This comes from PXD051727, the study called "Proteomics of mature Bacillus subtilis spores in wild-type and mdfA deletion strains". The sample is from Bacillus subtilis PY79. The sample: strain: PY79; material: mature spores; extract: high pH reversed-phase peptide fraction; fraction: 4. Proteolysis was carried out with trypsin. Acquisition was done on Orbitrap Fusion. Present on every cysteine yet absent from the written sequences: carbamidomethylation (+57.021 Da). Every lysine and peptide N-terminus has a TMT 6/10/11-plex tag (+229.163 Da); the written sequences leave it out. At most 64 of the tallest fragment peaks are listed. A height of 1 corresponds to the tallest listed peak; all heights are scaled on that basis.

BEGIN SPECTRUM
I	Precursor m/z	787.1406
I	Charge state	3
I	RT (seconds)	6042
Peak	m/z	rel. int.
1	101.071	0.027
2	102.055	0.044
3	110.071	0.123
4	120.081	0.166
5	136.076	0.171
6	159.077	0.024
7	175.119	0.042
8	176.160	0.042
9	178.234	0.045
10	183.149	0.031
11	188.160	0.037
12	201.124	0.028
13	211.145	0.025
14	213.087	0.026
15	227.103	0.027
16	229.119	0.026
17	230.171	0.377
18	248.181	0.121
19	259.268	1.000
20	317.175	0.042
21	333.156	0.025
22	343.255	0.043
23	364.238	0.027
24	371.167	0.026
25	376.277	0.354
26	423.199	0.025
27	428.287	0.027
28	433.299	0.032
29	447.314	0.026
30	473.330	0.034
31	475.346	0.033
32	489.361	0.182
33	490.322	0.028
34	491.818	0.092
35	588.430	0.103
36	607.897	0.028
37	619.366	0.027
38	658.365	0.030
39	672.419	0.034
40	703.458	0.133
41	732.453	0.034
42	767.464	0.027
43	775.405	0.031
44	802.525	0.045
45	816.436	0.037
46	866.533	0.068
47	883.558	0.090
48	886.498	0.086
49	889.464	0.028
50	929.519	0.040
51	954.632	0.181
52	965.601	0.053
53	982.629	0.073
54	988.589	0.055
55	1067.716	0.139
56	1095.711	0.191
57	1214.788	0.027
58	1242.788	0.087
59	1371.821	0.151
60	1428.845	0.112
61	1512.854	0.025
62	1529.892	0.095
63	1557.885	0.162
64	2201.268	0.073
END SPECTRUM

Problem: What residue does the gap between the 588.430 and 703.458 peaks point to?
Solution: The gap comes to 115.028. The residue that fits is aspartate (D), residue mass 115.027.

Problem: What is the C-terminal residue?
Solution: It is lysine (K).

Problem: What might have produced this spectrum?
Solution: LIRDGVVIFEGEVDVLK
Conf.: confident

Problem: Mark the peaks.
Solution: {"102.055": "Imm-E", "120.081": "Imm-F", "201.124": "EV-28 internal", "229.119": "EV internal", "230.171": "tag ion", "343.255": "b1", "364.238": "b4(2+)", "376.277": "y1", "489.361": "y2", "491.818": "b7(2+)", "588.430": "y3", "703.458": "y4", "767.464": "b5-17", "802.525": "y5", "866.533": "b6-17", "883.558": "b6", "886.498": "b14(2+)", "954.632": "a7", "965.601": "b7-17", "982.629": "b7", "988.589": "y7", "1067.716": "a8", "1095.711": "b8", "1214.788": "a9", "1242.788": "b9", "1371.821": "b10", "1428.845": "b11", "1529.892": "a12", "1557.885": "b12"}

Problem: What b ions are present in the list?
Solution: b1, b4, b6, b7, b8, b9, b10, b11, b12 and b14.

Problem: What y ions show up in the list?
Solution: y1, y2, y3, y4, y5 and y7.

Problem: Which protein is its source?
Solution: Translation initiation factor IF-2 (infB, P17889), residues 658 to 674.